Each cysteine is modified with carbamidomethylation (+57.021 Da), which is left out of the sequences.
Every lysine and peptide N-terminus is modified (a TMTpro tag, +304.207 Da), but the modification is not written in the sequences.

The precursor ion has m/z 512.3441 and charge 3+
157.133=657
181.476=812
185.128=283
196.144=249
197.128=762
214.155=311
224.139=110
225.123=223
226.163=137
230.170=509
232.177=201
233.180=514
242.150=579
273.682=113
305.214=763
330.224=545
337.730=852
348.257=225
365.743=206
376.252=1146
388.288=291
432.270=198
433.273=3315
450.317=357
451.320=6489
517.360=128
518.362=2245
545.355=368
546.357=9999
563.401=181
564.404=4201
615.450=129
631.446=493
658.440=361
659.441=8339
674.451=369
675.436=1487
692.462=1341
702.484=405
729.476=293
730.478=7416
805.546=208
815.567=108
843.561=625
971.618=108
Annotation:
m/z 157.133: int. LA-28
m/z 185.128: int. LA
m/z 214.155: int. IQ-28
m/z 226.163: y1^2
m/z 242.150: int. IQ
m/z 305.214: intact tag
m/z 348.257: a1
m/z 376.252: b1
m/z 433.273: b2
m/z 451.320: y1
m/z 518.362: a3
m/z 546.357: b3
m/z 564.404: y2
m/z 631.446: a4
m/z 659.441: b4
m/z 674.451: y3-18
m/z 675.436: y3-17
m/z 692.462: y3
m/z 702.484: a5
m/z 730.478: b5
m/z 805.546: y4
m/z 815.567: a6
m/z 843.561: b6
m/z 971.618: b7
Sequence: AGILAIQLK, probability 0.99
Precursor mass error: +0.1 ppm
Intensity explained: 87%
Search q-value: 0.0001
Source protein: Trafficking protein particle complex subunit 11 (Trappc11, B2RXC1)
Taxon: Mus musculus
Measured neutral mass: 1534.010 Da
Order not shown by the fragments: none

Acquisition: The study covers Homo sapiens and Mus musculus. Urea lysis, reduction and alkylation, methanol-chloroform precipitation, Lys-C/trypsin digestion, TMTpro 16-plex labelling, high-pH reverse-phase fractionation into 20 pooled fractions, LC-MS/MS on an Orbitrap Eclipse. Sample conditions: run type: fraction series; material: hippocampus; tmt channels: wild type and Crbn knockout mice (4 each); fraction: 14. Proteins were proteolysed with trypsin. How were the spectra acquired? On Orbitrap Eclipse, using HCD.